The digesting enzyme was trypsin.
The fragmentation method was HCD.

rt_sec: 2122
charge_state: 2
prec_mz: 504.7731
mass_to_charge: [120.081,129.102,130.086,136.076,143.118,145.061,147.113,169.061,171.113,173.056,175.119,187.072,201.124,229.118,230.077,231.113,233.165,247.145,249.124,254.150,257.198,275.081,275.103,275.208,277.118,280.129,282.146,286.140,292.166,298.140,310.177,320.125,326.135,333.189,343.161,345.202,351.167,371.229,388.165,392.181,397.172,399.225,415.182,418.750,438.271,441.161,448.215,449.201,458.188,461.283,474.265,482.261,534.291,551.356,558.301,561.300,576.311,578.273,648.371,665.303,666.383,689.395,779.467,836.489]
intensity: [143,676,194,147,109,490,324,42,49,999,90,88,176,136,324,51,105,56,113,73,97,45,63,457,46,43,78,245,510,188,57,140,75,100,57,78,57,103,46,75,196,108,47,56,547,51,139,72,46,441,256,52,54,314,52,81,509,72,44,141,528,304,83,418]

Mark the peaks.
147.113 (y1 +K); 275.208 (y2 +K); 438.271 (y3 +Y); 551.356 (y4 +I); 666.383 (y5 +D); 779.467 (y6 +L); 836.489 (y7 +G); 418.750 (y7²⁺); 173.056 (b1 +(carb)-E); 230.077 (b2 +G); 343.161 (b3 +L); 458.188 (b4 +D); 129.102 (y1-H2O); 130.086 (y1-NH3); 257.198 (y2-H2O); 648.371 (y5-H2O); 145.061 (a1); 143.118 (internal GL-CO); 171.113 (internal GL); 201.124 (internal LD-CO); 229.118 (internal LD); 286.140 (internal GLD); 292.166 (internal YK); 392.181 (internal DIY); 399.225 (internal GLDI); 136.076 (Y immonium)

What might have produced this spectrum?
- (carb)-EGLDIYKK: 99%